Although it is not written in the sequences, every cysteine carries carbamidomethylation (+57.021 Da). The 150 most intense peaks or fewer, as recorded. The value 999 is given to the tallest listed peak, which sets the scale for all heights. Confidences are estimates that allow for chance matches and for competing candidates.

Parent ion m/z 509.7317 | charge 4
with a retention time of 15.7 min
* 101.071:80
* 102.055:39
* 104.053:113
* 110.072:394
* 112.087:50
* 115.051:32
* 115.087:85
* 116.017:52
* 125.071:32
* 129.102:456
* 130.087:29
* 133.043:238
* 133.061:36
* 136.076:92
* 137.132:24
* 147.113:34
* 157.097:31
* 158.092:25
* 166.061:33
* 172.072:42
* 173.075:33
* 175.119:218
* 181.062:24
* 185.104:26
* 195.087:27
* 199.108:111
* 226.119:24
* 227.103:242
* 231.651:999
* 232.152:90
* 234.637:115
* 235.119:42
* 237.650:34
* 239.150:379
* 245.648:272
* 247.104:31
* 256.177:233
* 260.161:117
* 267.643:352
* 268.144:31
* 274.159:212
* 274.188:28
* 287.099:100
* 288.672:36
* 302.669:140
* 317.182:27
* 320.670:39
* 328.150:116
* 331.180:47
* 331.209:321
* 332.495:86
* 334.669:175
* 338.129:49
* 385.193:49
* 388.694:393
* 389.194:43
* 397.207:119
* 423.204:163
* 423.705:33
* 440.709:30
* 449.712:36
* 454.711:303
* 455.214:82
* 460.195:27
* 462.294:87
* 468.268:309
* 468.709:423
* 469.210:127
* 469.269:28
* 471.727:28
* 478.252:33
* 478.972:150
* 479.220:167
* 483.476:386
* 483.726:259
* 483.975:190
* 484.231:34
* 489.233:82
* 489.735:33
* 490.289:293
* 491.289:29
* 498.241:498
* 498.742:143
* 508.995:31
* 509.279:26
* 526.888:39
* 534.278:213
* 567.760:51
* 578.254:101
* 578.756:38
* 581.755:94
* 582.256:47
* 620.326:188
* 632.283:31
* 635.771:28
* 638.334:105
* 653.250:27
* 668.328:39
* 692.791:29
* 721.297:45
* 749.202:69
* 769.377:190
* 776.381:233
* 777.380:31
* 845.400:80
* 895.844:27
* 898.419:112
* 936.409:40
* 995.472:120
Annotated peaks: -
Proposed sequence: no peptide assigned

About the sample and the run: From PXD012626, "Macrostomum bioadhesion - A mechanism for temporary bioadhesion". Organism(s): Macrostomum lignano. Conditions of this sample: strain: DV1; material: tail tissue; extract: deglycosylated. Digestion of the proteins employed trypsin. Fragmentation: HCD; instrument: Q Exactive.